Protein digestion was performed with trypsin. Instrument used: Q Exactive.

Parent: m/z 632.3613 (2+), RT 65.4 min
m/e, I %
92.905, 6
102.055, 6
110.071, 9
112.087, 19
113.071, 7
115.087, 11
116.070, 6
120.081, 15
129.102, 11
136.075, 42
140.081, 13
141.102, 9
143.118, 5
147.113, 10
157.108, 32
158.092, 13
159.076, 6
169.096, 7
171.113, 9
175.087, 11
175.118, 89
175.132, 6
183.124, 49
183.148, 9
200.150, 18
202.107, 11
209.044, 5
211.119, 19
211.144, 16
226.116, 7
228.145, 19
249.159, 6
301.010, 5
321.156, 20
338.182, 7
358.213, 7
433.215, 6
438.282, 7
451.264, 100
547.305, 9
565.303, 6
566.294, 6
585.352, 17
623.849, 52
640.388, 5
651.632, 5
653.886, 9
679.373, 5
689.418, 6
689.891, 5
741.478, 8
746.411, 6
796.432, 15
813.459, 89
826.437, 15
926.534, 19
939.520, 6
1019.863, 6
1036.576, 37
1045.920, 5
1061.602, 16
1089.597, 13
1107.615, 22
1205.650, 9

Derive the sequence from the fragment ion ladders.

A precursor at m/z 632.3613 with charge 2+ means a neutral mass of 1262.708 Da.

y series, read from the C-terminus, beginning at water plus a proton (19.018):
y1 175.118: +156.100 = R
y2 338.182: +163.064 = Y
y3 451.264: +113.082 = L/I
y4 566.294: +115.030 = D
y5 679.373: +113.079 = L/I
y6 826.437: +147.064 = F
y7 939.520: +113.083 = L/I
y8 1036.576: +97.056 = P
y9 1107.615: +71.039 = A
Taking the last y ion from MH+ leaves 156.10 = R

Take a proton (1.007) as the start and read the b series from the N-terminus:
b2 228.145: +227.138 = possibly A + R, or L/I + N, or Q + V
b4 438.282: +210.137 = possibly L/I + P
b5 585.352: +147.070 = F
b7 813.459: +228.107 = possibly D + L/I, or E + V, or M + P
b8 926.534: +113.075 = L/I
b9 1089.597: +163.063 = Y
(MH+ - H2O) less the final b ion: 156.11 = R

The peptide assignment is RAPLFLDLYR, for which the calculated mass is 1262.714 Da. These steps cannot tell L from I.

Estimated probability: 0.99
Matched peaks: R-NH3 immonium = 112.09 | F immonium = 120.08 | Y immonium = 136.08 | internal AP-CO = 141.10 | y1-H2O = 157.11 | y1-NH3 = 158.09 | internal AP = 169.10 | y1 = 175.12 | internal PL-CO = 183.15 | a2 = 200.15 | b2-NH3 = 211.12 | internal PL = 211.14 | b2 = 228.15 | y2-NH3 = 321.16 | y2 = 338.18 | internal PLF = 358.21 | b4 = 438.28 | y3 = 451.26 | y4 = 566.29 | b5 = 585.35 | prec-NH3²⁺ = 623.85 | y5 = 679.37 | b7-NH3 = 796.43 | b7 = 813.46 | y6 = 826.44 | b8 = 926.53 | y7 = 939.52 | y8 = 1036.58 | a9 = 1061.60 | b9 = 1089.60 | y9 = 1107.62